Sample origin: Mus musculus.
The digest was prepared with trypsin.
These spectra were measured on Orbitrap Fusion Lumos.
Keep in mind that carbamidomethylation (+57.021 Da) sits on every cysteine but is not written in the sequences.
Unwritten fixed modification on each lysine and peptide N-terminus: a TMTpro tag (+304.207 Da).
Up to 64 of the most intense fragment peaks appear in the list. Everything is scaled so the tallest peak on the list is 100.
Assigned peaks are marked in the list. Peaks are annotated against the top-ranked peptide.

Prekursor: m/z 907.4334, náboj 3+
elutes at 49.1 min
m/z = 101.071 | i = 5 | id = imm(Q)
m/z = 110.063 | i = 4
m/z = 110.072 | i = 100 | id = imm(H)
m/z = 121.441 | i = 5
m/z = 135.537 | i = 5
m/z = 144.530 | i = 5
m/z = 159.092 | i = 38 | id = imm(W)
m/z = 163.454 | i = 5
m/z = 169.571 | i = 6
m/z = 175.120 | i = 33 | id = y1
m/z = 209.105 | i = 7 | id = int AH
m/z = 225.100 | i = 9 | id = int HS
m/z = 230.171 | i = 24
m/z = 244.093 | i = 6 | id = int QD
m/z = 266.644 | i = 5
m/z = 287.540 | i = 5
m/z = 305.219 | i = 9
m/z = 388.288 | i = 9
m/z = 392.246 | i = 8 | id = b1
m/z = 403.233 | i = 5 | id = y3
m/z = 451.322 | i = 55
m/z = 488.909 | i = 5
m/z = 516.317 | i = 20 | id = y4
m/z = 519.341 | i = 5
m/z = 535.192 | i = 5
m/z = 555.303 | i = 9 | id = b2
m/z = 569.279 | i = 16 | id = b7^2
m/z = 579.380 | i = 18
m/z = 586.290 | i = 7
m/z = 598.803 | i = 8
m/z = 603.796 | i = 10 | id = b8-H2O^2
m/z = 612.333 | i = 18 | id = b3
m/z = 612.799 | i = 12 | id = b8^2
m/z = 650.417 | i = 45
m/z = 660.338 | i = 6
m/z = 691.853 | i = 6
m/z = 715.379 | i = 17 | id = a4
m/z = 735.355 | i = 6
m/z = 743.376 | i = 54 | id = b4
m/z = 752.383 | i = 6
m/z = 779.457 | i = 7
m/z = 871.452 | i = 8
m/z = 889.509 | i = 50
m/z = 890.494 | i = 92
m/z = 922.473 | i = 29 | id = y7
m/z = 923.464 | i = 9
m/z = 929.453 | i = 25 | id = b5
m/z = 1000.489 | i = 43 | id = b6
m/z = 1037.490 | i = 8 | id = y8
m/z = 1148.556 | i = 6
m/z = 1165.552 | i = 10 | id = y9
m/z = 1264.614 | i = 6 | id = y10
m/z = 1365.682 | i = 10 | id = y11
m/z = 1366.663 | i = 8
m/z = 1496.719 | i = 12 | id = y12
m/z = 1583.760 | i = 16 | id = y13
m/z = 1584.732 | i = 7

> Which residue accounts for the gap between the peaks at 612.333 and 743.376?
A difference of 131.043 is observed; it matches methionine (M), residue mass 131.040.

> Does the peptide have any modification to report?
No, none to report.

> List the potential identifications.
SYGMWAHSMTVQDYQDLIDR
Est. probability: 99%

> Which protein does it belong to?
Arginyl-tRNA--protein transferase 1 (Ate1, Q9Z2A5), residues 34 to 53.

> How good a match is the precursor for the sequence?
The theoretical value, m/z 907.4304, yields a relative error of +3.3 ppm.

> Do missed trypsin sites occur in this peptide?
There are none.

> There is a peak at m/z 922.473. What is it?
The ion y7 accounts for m/z 922.473: the last 7 residues (YQDLIDR), charge 1+.